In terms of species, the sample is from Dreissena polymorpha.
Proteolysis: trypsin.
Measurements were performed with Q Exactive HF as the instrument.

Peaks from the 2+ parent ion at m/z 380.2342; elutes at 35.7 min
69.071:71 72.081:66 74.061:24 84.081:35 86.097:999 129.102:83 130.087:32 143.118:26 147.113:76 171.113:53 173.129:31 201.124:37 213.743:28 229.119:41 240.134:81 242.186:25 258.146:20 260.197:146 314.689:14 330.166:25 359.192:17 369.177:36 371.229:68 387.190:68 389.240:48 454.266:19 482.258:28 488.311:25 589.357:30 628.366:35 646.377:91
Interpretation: IGTVELK (0.99)
Formula: C34H62N8O11 | Theoretical neutral mass: 758.4538 Da | Mass error: +0.1 ppm | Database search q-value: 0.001 | Protein's organism: Dreissena polymorpha | Neutral mass: 758.454 Da | Residues whose order the peaks leave open: none
Labelled peaks: 72.081: immonium V, 74.061: immonium T, 84.081: immonium K-17, 86.097: immonium L/I, 129.102: y1-18, 130.087: y1-17, 143.118: a2, 147.113: y1, 171.113: b2, 173.129: internal-TV-28, 201.124: internal-TV, 229.119: internal-VE, 240.134: internal-GTV-18, 242.186: y2-18, 258.146: internal-GTV, 260.197: y2, 314.689: y6-18^2, 330.166: internal-TVE, 371.229: b4, 387.190: internal-GTVE, 389.240: y3, 482.258: b5-18, 488.311: y4, 589.357: y5, 628.366: y6-18, 646.377: y6